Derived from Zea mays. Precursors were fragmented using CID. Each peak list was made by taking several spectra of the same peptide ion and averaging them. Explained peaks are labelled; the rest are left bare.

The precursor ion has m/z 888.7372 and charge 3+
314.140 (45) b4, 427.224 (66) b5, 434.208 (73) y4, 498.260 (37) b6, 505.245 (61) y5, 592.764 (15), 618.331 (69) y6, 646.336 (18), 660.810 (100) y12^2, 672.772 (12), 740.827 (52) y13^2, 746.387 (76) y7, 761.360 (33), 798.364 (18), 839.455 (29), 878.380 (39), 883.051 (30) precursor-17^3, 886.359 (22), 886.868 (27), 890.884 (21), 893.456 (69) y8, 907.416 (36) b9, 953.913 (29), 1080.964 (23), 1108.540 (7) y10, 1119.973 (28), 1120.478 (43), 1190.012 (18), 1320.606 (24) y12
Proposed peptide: NAGAIAN(deam)FFYNC(cam)PDNTFQIAMAGR
Assignment confidence: leaning, 75%
Next best: NAGAIANFFYN(deam)C(cam)PDNTFQIAMAGR - doubtful, 25%
The fragments leave the site open.